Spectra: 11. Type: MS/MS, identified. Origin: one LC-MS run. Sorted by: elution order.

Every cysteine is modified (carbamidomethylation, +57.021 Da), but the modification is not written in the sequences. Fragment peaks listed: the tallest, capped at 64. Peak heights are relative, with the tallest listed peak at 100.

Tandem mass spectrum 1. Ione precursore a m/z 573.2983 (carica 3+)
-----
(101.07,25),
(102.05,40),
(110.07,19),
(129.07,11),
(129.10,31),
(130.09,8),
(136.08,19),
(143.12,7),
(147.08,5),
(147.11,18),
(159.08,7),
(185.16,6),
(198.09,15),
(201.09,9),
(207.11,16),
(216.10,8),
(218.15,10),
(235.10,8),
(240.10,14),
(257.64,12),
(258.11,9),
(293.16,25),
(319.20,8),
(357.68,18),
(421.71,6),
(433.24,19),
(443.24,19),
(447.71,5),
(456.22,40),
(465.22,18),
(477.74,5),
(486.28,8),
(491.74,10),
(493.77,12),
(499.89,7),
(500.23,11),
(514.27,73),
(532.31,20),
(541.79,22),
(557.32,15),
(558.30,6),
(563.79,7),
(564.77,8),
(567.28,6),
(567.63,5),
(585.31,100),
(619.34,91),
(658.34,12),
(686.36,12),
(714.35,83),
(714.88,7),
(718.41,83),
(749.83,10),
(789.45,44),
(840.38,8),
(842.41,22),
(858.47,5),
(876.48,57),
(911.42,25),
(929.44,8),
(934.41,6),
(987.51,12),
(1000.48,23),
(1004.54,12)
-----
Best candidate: RTANAAEQSAVSVNTAK
Certainty: confident, 99%
Ions assigned:
147.11 y1
218.15 y2
319.20 y3
433.24 y4
532.31 y5
619.34 y6
718.41 y7
789.45 y8
876.48 y9
1004.54 y10
443.24 b4
514.27 b5
257.64 b5^2
585.31 b6
293.16 b6^2
714.35 b7
357.68 b7^2
842.41 b8
421.71 b8^2
929.44 b9
465.22 b9^2
1000.48 b10
129.10 y1-H2O
130.09 y1-NH3
858.47 y9-H2O
987.51 y10-NH3
493.77 y10-H2O^2
911.42 b9-H2O
456.22 b9-H2O^2
491.74 b10-H2O^2
486.28 a5
557.32 a6
686.36 a7
567.63 p-NH3^3
159.08 internal SA
198.09 internal QS-H2O
201.09 internal AE
216.10 internal QS
240.10 internal EQ-H2O
258.11 internal EQ
101.07 imm(Q)
102.05 imm(E)

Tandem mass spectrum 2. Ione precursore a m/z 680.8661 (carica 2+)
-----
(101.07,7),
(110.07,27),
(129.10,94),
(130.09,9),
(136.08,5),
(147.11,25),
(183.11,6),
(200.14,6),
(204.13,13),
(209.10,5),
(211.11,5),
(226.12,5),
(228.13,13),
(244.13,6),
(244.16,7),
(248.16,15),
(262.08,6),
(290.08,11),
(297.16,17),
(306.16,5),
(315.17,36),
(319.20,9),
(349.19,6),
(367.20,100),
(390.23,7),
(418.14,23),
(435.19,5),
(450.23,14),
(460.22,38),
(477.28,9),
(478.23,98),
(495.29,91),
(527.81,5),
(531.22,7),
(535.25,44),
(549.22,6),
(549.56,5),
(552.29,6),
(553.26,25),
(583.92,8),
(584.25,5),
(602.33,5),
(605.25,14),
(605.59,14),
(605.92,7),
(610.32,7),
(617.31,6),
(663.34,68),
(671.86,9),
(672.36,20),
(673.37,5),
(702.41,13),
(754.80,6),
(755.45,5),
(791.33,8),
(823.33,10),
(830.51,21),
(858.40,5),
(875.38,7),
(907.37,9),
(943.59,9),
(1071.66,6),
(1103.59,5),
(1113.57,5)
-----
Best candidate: CEQIKAQIAATK
Certainty: confident, 99%
Ions assigned:
147.11 y1
248.16 y2
319.20 y3
390.23 y4
702.41 y7
830.51 y8
943.59 y9
1071.66 y10
290.08 b2
418.14 b3
531.22 b4
858.40 b7
1113.57 b10
129.10 y1-H2O
130.09 y1-NH3
527.81 y10-NH3^2
262.08 a2
671.86 p-H2O^2
672.36 p-NH3^2
101.07 imm(Q)

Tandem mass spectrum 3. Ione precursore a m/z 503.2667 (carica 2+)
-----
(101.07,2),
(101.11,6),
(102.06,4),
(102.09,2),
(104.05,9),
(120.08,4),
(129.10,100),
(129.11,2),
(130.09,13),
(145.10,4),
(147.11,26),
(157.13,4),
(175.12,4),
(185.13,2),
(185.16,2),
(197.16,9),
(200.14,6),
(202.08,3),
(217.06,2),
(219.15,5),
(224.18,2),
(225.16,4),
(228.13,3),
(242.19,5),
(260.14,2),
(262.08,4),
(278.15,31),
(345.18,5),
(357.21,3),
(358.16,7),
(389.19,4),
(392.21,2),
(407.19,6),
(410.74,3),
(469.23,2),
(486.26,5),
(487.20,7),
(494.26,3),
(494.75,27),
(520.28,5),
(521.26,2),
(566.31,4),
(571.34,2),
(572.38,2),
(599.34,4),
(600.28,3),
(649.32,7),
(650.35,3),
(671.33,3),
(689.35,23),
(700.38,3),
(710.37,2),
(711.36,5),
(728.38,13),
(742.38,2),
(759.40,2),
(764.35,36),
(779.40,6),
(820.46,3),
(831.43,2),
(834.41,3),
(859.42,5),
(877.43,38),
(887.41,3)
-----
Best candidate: KLDEIEMK
Certainty: confident, 99%
Ions assigned:
147.11 y1
278.15 y2
407.19 y3
520.28 y4
649.32 y5
764.35 y6
877.43 y7
242.19 b2
357.21 b3
486.26 b4
599.34 b5
728.38 b6
859.42 b7
129.10 y1-H2O
130.09 y1-NH3
260.14 y2-H2O
389.19 y3-H2O
224.18 b2-H2O
225.16 b2-NH3
469.23 b4-NH3
710.37 b6-H2O
711.36 b6-NH3
101.11 a1
831.43 a7
494.26 p-H2O^2
494.75 p-NH3^2
358.16 internal LDE
487.20 internal DEIE
102.06 imm(E)
104.05 imm(M)

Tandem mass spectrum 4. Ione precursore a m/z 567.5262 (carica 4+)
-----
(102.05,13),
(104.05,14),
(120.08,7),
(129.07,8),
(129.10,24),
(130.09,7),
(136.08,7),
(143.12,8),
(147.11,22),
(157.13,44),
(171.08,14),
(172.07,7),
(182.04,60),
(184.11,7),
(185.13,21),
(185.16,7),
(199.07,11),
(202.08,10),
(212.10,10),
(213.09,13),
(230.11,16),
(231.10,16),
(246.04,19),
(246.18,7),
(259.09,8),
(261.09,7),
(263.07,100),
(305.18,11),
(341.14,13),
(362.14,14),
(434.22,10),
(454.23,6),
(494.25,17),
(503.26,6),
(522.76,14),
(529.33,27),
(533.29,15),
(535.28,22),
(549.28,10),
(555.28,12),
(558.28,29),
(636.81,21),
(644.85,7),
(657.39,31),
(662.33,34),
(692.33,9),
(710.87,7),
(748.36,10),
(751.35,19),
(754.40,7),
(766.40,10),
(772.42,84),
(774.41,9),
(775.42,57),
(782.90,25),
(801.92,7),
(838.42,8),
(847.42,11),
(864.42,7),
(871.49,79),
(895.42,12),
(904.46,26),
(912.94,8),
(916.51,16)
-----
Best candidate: ALEEMEGSDNFKPNTSIKEK
Certainty: probable, 90%
Ions assigned:
147.11 y1
916.51 y8
710.87 y12^2
503.26 y13^3
782.90 y14^2
847.42 y15^2
912.94 y16^2
185.13 b2
129.10 y1-H2O
130.09 y1-NH3
838.42 y15-H2O^2
157.13 a2
102.05 imm(E)
104.05 imm(M)
120.08 imm(F)
Likely interfering peptide: DM(ox)VDGAPSVVK/2 at m/z 567.28, with y2 246.18, b2 263.07, b3 362.14, y5 529.33, y7 657.39, y8 772.42, y9 871.49

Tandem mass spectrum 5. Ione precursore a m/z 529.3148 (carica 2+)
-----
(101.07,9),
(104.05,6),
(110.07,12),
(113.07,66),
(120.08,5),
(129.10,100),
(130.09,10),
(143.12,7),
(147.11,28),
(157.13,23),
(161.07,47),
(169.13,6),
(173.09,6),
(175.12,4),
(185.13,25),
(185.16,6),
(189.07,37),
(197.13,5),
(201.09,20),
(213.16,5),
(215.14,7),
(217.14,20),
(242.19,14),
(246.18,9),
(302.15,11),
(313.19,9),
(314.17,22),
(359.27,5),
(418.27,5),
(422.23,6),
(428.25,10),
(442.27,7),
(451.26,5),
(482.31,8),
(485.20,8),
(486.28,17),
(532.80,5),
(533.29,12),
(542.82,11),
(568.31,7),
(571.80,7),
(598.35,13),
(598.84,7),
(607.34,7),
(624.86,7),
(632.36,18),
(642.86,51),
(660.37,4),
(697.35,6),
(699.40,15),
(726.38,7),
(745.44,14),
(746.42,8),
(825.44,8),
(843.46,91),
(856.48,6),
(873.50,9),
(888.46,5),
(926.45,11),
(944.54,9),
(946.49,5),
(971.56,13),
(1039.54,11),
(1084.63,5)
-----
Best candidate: IAQIVDGLTK
Certainty: confident, 99%
Ions assigned:
147.11 y1
418.27 y4
533.29 y5
632.36 y6
745.44 y7
873.50 y8
944.54 y9
185.13 b2
313.19 b3
129.10 y1-H2O
130.09 y1-NH3
856.48 y8-NH3
428.25 y8-H2O^2
157.13 a2
101.07 imm(Q)
Likely interfering peptide: GMIAEIKPNGTDIVK/3 at m/z 529.29, with b2 189.07, y2 246.18, b3 302.15, y3 359.27, y8 843.46, y9 971.56, y10 1084.63

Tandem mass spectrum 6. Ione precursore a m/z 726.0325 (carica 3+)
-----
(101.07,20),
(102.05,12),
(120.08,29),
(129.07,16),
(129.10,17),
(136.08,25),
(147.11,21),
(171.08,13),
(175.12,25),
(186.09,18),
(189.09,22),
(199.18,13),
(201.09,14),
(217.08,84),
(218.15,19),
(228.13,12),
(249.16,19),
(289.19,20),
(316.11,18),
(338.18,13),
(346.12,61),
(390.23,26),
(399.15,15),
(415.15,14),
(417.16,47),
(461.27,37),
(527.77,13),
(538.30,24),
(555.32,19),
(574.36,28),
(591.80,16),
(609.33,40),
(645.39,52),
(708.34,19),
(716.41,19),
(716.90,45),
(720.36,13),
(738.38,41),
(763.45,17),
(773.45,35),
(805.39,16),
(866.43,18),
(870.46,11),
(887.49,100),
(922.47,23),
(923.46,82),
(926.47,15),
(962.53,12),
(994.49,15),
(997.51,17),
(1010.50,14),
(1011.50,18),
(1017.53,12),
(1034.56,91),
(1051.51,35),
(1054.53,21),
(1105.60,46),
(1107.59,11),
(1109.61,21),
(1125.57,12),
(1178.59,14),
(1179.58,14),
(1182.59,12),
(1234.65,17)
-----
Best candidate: ILFQHDTAAGAGAGQEASLYR
Certainty: confident, 99%
Ions assigned:
175.12 y1
338.18 y2
538.30 y4
609.33 y5
738.38 y6
866.43 y7
923.46 y8
994.49 y9
1051.51 y10
1179.58 y12
926.47 b8
997.51 b9
1054.53 b10
527.77 b10^2
1125.57 b11
1182.59 b12
591.80 b12^2
199.18 a2
186.09 internal GAG
101.07 imm(Q)
102.05 imm(E)
120.08 imm(F)
136.08 imm(Y)
Likely interfering peptide: TDEAFNQALATAAK/2 at m/z 725.86, with y1 147.11, b2 217.08, y2 218.15, y3 289.19, b3 346.12, y4 390.23, b4 417.16, y5 461.27, y6 574.36, y7 645.39, y8 773.45, y9 887.49, y10 1034.56, y11 1105.60, y12 1234.65

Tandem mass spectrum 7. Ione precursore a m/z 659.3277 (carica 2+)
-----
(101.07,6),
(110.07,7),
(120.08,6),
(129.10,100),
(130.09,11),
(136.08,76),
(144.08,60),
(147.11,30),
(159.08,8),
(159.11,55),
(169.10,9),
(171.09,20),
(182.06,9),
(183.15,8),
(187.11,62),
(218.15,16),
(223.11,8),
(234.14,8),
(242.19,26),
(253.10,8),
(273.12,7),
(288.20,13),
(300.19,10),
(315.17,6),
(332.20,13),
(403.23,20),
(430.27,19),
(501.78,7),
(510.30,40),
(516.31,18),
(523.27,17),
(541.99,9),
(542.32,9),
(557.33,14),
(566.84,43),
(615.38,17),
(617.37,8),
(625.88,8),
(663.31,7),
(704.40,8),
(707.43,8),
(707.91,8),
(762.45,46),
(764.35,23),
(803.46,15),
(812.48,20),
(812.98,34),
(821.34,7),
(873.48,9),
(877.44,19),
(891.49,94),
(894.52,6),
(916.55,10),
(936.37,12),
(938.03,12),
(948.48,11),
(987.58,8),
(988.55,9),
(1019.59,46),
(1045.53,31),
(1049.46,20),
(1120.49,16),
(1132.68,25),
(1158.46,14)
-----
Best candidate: TGNPALTMEDLR
Certainty: probable, 90%
Ions assigned:
288.20 y2
403.23 y3
663.31 y5
877.44 y7
948.48 y8
1045.53 y9
523.27 y9^2
159.08 b2
273.12 b3
Likely interfering peptide: SVLKEFVLANAK/2 at m/z 659.89, with y1 147.11, b2 187.11, y2 218.15, b3 300.19, y5 516.31, b5 557.33, y6 615.38, b6 704.40, y7 762.45, b7 803.46, y8 891.49, b8 916.55, b9 987.58, y9 1019.59

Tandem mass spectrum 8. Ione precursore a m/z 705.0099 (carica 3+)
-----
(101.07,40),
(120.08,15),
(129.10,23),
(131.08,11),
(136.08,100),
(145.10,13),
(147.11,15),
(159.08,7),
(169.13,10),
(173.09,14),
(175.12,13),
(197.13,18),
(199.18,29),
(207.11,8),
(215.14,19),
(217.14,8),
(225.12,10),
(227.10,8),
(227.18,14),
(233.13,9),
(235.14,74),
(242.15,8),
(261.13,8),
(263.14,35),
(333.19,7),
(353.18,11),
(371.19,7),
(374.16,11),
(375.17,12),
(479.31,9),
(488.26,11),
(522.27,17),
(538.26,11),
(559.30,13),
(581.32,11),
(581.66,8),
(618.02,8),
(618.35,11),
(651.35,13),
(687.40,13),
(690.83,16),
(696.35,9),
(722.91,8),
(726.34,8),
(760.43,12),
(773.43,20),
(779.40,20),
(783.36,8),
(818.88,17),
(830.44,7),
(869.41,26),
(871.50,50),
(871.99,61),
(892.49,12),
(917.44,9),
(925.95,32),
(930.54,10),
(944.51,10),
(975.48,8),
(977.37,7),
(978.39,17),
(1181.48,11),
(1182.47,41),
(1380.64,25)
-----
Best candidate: YVLTANAPETKDNDFTWK
Certainty: confident, 99%
Ions assigned:
147.11 y1
333.19 y2
1380.64 y11
690.83 y11^2
726.34 y12^2
783.36 y13^2
818.88 y14^2
869.41 y15^2
925.95 y16^2
975.48 y17^2
263.14 b2
830.44 b8
129.10 y1-H2O
917.44 y16-NH3^2
235.14 a2
120.08 imm(F)
136.08 imm(Y)
Likely interfering peptide: TALDKSYQDAQIQLAEYR/3 at m/z 705.02, with b2 173.09, y1 175.12, y4 538.26, y5 651.35, y6 779.40, y7 892.49

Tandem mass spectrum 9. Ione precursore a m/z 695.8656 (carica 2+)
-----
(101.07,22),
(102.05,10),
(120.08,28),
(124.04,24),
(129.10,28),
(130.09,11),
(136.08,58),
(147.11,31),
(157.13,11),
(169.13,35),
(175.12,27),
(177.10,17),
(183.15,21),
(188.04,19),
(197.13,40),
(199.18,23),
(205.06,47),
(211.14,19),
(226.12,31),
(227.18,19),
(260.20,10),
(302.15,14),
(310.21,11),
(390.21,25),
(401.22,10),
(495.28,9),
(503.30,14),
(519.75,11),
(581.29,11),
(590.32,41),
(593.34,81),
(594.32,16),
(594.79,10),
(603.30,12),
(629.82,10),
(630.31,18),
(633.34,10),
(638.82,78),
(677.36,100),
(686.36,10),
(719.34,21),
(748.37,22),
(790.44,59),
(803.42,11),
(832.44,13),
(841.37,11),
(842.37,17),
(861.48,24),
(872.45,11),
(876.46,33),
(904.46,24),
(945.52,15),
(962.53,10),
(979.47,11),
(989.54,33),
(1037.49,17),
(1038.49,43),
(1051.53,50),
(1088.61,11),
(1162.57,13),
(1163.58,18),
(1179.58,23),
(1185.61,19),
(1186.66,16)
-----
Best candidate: LPQFTDDIEAIK as its M+1 isotope
Certainty: probable, 90%
Ions assigned:
147.11 y1
260.20 y2
803.42 y7
904.46 y8
1051.53 y9
1179.58 y10
638.82 y11^2
211.14 b2
129.10 y1-H2O
130.09 y1-NH3
1162.57 y10-NH3
581.29 y10-H2O^2
629.82 y11-H2O^2
630.31 y11-NH3^2
183.15 a2
686.36 p-H2O^2
101.07 imm(Q)
102.05 imm(E)
120.08 imm(F)

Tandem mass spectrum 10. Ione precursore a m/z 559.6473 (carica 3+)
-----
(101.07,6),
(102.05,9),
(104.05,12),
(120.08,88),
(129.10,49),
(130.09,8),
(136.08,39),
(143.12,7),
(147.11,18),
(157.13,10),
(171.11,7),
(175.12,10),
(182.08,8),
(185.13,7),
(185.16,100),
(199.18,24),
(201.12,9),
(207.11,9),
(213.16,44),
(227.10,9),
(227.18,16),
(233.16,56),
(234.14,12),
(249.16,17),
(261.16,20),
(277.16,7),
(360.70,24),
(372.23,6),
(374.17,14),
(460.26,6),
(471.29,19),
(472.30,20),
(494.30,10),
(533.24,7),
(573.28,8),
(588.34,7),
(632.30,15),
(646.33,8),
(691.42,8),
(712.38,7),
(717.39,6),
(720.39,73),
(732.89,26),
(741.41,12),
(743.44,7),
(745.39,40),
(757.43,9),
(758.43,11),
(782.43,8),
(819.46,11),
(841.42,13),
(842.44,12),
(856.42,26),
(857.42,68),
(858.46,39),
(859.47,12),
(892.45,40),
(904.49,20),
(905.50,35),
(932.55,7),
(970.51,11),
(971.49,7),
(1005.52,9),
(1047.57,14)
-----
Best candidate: IVSAMKDIVPEFISK
Certainty: confident, 99%
Ions assigned:
147.11 y1
234.14 y2
494.30 y4
720.39 y6
360.70 y6^2
819.46 y7
932.55 y8
1047.57 y9
588.34 y10^2
732.89 y13^2
782.43 y14^2
213.16 b2
745.39 b7
129.10 y1-H2O
130.09 y1-NH3
185.16 a2
717.39 a7
374.17 internal PEF
102.05 imm(E)
104.05 imm(M)
120.08 imm(F)

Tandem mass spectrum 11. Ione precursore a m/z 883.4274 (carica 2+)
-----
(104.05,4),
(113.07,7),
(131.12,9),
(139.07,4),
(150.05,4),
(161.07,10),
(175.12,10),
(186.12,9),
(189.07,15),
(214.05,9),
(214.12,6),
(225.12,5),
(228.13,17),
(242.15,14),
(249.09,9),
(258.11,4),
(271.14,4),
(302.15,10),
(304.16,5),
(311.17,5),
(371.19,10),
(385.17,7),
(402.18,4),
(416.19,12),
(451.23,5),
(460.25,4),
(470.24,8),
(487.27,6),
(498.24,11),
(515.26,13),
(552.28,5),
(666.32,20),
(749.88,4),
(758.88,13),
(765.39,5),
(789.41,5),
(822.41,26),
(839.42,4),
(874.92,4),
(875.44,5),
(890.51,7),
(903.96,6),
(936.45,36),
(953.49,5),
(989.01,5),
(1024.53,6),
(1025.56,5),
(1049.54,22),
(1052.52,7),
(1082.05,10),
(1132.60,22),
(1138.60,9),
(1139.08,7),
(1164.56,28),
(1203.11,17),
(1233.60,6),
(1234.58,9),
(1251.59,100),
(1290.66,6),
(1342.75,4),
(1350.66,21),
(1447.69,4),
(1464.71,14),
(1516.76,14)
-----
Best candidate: GMLNVSDLNGVNTFER
Certainty: confident, 99%
Ions assigned:
175.12 y1
304.16 y2
451.23 y3
552.28 y4
666.32 y5
765.39 y6
822.41 y7
936.45 y8
1049.54 y9
1164.56 y10
1251.59 y11
1350.66 y12
1464.71 y13
189.07 b2
302.15 b3
416.19 b4
515.26 b5
1234.58 y11-NH3
1447.69 y13-NH3
498.24 b5-NH3
161.07 a2
487.27 a5
874.92 p-NH3^2
186.12 internal NV-CO
214.12 internal NV
228.13 internal LN
271.14 internal NGV
104.05 imm(M)
Likely interfering peptide: TM(ox)PEGTPFVTLDGVER/2 at m/z 882.93, with b2 249.09, y4 460.25, y7 789.41, y10 1132.60, y12 1290.66, y14 1516.76

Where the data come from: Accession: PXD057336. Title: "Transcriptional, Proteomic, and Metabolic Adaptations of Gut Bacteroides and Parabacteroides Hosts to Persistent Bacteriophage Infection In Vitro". The study asks how gut Bacteroides and Parabacteroides hosts adapt to persistent phage infection (crAss-like and other phages), allowing phage and host to coexist. Four phage-host pairs were serially co-cultured with phage, or without phage as controls, for 5 days in FAB medium, with 4 biological replicates each. Cell pellets and culture supernatants were collected at mid-log phase on day 5 for proteomics. Peptides were generated by digestion with trypsin. The spectra come from Orbitrap Exploris 480, and fragmentation was by HCD.